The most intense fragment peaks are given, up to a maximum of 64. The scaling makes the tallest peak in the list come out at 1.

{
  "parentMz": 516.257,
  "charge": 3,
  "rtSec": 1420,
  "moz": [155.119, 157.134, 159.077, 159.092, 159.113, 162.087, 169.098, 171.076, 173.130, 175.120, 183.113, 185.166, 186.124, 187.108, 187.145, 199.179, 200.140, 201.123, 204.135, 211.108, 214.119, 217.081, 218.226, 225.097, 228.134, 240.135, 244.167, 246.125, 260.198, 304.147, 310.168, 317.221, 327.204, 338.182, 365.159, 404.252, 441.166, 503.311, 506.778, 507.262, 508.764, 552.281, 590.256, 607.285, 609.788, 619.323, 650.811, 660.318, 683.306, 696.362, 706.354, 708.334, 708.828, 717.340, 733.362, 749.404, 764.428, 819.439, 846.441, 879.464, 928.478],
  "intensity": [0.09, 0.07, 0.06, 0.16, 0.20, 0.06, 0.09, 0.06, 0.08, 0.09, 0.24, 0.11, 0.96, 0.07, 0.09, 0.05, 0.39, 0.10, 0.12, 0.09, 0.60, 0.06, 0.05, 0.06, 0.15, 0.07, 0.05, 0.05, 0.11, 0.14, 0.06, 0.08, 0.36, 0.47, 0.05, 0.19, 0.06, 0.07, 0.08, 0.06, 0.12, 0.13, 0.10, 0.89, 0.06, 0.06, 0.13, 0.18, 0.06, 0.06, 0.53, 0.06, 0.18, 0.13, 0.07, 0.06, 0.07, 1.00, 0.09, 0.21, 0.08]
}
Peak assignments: 260.198 (y2); 317.221 (y3); 159.113 (y3++); 404.252 (y4); 764.428 (y7); 879.464 (y8); 508.764 (y9++); 552.281 (y10++); 609.788 (y11++); 660.318 (y12++); 717.340 (y13++); 228.134 (b2); 708.334 (y13-H2O++); 708.828 (y13-NH3++); 211.108 (b2-NH3); 200.140 (a2)
Likeliest peptide: LNTDSHDNFVSGLK, 99%
Mods: none | Monoisotopic mass: 1545.7423 Da | Matched intensity: 23% | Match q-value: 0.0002 | Precursor neutral mass: 1545.749 Da
Apparently also in the isolation window: NVIVPGDYR, charge 2, m/z 516.78; its peaks: 175.120 (y1); 214.119 (b2); 327.204 (b3); 338.182 (y2); 607.285 (y5); 706.354 (y6); 819.439 (y7)

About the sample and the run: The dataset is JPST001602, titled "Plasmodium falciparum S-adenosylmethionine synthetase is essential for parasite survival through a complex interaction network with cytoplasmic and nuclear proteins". Experimental condition: organism: Plasmodium falciparum; strain: NF54; extract: streptavidin pull-down of biotinylated proteins; method: nanoLC-MS/MS Orbitrap Exploris 480 DDA positive mode. enzyme=trypsin. Fragment ions were generated by HCD.